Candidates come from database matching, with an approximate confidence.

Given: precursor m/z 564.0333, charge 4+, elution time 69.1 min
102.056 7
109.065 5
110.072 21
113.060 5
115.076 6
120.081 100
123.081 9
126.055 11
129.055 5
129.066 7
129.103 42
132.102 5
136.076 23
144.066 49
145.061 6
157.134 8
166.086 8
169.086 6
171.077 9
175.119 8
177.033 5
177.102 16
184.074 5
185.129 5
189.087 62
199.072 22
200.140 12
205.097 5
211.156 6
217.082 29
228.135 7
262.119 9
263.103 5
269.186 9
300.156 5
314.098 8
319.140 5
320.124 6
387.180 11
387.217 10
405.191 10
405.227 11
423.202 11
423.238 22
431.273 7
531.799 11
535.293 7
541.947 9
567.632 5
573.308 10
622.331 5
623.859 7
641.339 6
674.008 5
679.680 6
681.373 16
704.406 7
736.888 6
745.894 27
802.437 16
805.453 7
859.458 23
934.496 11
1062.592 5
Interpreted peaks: 120.081 Imm-F, 189.087 a2, 217.082 b2, 745.894 y13(2+), 859.458 y15(2+), 199.072 b2-H2O, 681.373 y12(2+), 177.102 int. GF-CO, 802.437 y14(2+), 200.140 int. NL-CO, 934.496 y8, 531.799 y9(2+), 573.308 y15(3+), 262.119 int. FN, 314.098 b3-H2O, 175.119 y1, 157.134 int. AL-CO, 102.056 Imm-E, 805.453 y7, 228.135 int. NL, 535.293 y14(3+), 704.406 y6, 623.859 y11(2+), 431.273 y3, 641.339 y17(3+), 736.888 y13-H2O(2+), 320.124 int. DGF, 679.680 y18(3+), 205.097 int. GF, 300.156 int. DAL, 185.129 int. AL, 319.140 int. GFN, 622.331 y16(3+), 1062.592 y9
Suggested sequence: DTDGFNLEDALKETSSVKQR, 0.99
Molecular formula: C94H153N27O37; Calculated monoisotopic mass: 2252.0921 Da; Precursor error: +5.3 ppm; Matched intensity: 59%; Backbone bonds with an ion: 14 of 19; Source protein: CD99 antigen-like protein 2 (Cd99l2, Q8BIF0); Taxon: Mus musculus; Residues the ladder does not order: D1-T2, A10-L11, S15-V17, K18-Q19

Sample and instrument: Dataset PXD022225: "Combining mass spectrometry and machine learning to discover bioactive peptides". Organism: Mus musculus. Recorded for this sample: material: brain; strain: C57BL/KS; genotype: Lepr db/+; health: lean control; time: age 15 weeks. These peptides were analyzed without prior protease digestion. The technique used to fragment the peptides was HCD.